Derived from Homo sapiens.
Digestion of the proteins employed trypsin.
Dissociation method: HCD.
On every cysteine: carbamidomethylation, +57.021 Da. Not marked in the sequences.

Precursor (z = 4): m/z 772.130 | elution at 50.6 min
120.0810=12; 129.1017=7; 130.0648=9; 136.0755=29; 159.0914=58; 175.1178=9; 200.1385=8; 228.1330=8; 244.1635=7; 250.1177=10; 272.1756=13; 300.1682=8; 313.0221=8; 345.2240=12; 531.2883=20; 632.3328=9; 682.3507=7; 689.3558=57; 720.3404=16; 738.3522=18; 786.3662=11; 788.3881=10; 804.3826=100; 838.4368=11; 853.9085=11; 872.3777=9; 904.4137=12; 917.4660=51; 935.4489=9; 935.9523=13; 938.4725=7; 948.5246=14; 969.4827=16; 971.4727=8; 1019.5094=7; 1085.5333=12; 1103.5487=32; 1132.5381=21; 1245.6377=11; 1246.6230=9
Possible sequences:
  QVYM[Oxidation]SLPQGEKVQAMYIWIDGTGEGLR [98%]
Mods: oxidation on M4
Monoisotopic mass: 3084.5049 Da
Matched intensity: 73%
Backbone bonds with an ion: 13 of 26
Protein: Glutamine synthetase (GLUL, P15104)
Protein positions: 15-41
Protein's organism: Homo sapiens
Residues the ladder does not order: Q1-V2, Y3-L6, P7-A14, G23-E24, G25-L26
Annotated peaks:
120.0810=12 = ?; 129.1017=7 = ?; 130.0648=9 = ?; 136.0755=29 = Imm-Y; 159.0914=58 = Imm-W; 175.1178=9 = y1; 200.1385=8 = a2; 228.1330=8 = b2; 244.1635=7 = ?; 250.1177=10 = ?; 272.1756=13 = internal IW-CO; 300.1682=8 = internal IW; 313.0221=8 = ?; 345.2240=12 = y3; 531.2883=20 = y5; 632.3328=9 = y6; 682.3507=7 = ?; 689.3558=57 = y7; 720.3404=16 = b6-H2O; 738.3522=18 = b6; 786.3662=11 = y8-H2O; 788.3881=10 = b14^2; 804.3826=100 = y8; 838.4368=11 = ?; 853.9085=11 = b15^2; 872.3777=9 = ?; 904.4137=12 = ?; 917.4660=51 = y9; 935.4489=9 = b16^2; 935.9523=13 = b16^2 iso1; 938.4725=7 = ?; 948.5246=14 = ?; 969.4827=16 = ?; 971.4727=8 = ?; 1019.5094=7 = ?; 1085.5333=12 = y10-H2O; 1103.5487=32 = y10; 1132.5381=21 = ?; 1245.6377=11 = ?; 1246.6230=9 = ?